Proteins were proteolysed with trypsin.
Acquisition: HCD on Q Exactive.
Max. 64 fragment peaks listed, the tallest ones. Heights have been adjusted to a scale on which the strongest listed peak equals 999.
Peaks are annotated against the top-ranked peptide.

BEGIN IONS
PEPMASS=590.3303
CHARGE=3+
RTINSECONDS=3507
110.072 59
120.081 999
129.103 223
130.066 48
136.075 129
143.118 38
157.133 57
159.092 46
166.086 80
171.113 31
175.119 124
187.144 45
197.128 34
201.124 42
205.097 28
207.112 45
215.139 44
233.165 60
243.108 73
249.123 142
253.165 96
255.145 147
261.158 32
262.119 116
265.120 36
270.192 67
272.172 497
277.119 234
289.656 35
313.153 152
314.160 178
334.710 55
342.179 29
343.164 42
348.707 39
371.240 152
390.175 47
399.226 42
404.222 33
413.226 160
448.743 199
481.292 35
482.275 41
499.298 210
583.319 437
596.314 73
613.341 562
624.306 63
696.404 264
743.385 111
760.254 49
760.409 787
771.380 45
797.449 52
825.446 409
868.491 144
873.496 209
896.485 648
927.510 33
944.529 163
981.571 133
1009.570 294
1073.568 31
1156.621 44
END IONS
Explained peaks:
175.119: y1 +R
272.172: y2 +P
371.240: y3 +V
499.298: y4 +Q
613.341: y5 +N
760.409: y6 +F
873.496: y7 +L
944.529: y8 +A
1073.568: y9 +E
270.192: b2 +LR
583.319: b5 +PTD
696.404: b6 +I
348.707: b6++
825.446: b7 +E
413.226: b7++
896.485: b8 +A
448.743: b8++
1009.570: b9 +L
255.145: y2-NH3
482.275: y4-NH3
596.314: y5-NH3
743.385: y6-NH3
927.510: y8-NH3
253.165: b2-NH3
404.222: b7-H2O++
797.449: a7
868.491: a8
981.571: a9
197.128: internal-VP
233.165: internal-LF-CO
243.108: internal-NQ
261.158: internal-LF
262.119: internal-FN
342.179: internal-NQV
390.175: internal-FNQ
120.081: Imm-F
Peptide: LRPTDIEALFNQVPR (confidence 99%)
Molecular formula: C79H129N23O23; Mass error: +3.3 ppm; Share of listed intensity explained: 78%; Stretches of unproven order: L1-R2, P3-D5